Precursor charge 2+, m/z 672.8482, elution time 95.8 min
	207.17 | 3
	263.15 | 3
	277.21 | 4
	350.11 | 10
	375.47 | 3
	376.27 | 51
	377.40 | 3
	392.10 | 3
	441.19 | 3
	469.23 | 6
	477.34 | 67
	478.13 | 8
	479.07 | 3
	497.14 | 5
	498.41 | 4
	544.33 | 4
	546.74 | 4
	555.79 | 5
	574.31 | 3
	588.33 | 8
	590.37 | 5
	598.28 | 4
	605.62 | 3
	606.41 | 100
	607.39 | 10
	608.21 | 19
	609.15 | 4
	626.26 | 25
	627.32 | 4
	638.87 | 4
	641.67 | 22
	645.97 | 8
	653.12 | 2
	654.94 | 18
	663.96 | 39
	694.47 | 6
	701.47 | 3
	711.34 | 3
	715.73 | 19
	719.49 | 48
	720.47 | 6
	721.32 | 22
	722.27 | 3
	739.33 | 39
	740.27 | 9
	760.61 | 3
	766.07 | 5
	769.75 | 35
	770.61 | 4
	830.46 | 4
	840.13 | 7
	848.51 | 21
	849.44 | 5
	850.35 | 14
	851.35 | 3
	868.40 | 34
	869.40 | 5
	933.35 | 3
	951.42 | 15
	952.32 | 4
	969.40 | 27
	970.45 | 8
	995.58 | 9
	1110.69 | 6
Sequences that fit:
1. SFDFEIETK[+229.1629] - 99%
Mods: a TMT 6/10/11-plex tag on K9
Molecular formula: C59[13C]4H94N11[15N]O20
Share of listed intensity explained: 78%
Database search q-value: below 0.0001
Source protein: FACT complex subunit SSRP1 (SSRP1, Q08945)
Protein positions: 388-396
Stretches of unproven order: S1-F2
Peak labels:
a2	207.17
b3	350.11
y1	376.27
y1 iso1	377.40
a4	469.23
y2	477.34
b4	497.14
y6^2	498.41
y7^2	555.79
y3-H2O	588.33
a5	598.28
y3	606.41
y3 iso1	607.39
b5-H2O	608.21
b5-H2O iso1	609.15
b5	626.26
b5 iso1	627.32
p-H2O^2	663.96
y4-H2O	701.47
a6	711.34
y4	719.49
y4 iso1	720.47
b6-H2O	721.32
b6-H2O iso1	722.27
b6	739.33
b6 iso1	740.27
y5-H2O	830.46
y5	848.51
y5 iso1	849.44
b7-H2O	850.35
b7-H2O iso1	851.35
b7	868.40
b7 iso1	869.40
b8-H2O	951.42
b8-H2O iso1	952.32
b8	969.40
b8 iso1	970.45
y6	995.58
y7	1110.69

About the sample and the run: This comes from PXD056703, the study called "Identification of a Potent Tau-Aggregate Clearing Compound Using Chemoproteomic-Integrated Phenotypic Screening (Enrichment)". Source organism: Homo sapiens. Recorded for this sample: strain: SH-SY5Y; material: cell lysate; extract: streptavidin enrichment of probe-labelled proteins. The sample was digested using trypsin. Fragment spectra were generated by CID and measured on Orbitrap Fusion Lumos. MS2 resolution: low (0.5 m/z tolerance).